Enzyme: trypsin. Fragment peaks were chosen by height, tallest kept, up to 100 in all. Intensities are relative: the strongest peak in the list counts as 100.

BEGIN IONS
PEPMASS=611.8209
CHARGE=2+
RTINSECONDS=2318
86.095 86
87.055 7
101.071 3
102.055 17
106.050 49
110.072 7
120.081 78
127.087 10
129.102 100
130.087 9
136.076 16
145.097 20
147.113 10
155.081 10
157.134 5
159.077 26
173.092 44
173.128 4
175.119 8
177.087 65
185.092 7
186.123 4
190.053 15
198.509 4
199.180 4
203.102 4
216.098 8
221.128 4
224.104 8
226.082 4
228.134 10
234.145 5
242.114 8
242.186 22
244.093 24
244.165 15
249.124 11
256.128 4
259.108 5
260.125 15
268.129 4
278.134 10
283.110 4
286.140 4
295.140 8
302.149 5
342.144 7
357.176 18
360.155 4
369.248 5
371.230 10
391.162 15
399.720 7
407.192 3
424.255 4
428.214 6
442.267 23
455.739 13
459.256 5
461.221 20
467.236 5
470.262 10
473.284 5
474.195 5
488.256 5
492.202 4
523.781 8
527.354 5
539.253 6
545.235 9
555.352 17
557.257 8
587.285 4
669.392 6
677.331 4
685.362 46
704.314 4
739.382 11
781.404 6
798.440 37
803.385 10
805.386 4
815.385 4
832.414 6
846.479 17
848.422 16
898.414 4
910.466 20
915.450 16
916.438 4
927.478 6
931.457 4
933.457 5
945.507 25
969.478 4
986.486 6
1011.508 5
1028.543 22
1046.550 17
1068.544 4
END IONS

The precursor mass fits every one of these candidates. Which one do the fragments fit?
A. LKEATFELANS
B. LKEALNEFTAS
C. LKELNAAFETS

Answer: B

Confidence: secure, 99%
Fragment annotation: 86.095 is imm L/I | 120.081 is imm F | 177.087 is y2 | 106.050 is y1 | 173.092 is int. TA | 798.440 is b7 | 159.077 is y2-H2O | 945.507 is b8 | 244.093 is int. NE | 442.267 is b4 | 242.186 is b2 | 1028.543 is b9-H2O | 145.097 is int. TA-CO | 357.176 is int. LNE | 102.055 is imm E | 1046.550 is b9 | 555.352 is b5 | 391.162 is int. NEF | 260.125 is y3-H2O | 249.124 is int. FT | 278.134 is y3 | 371.230 is b3 | 155.081 is int. TA-H2O | 228.134 is int. LN | 523.781 is b9++ | 216.098 is int. NE-CO | 87.055 is imm N | 399.720 is b7++ | 781.404 is b7-NH3 | 428.214 is int. EALN | 669.392 is b6 | 527.354 is a5 | 424.255 is b4-H2O | 226.082 is int. NE-H2O | 221.128 is int. FT-CO | 407.192 is y4-H2O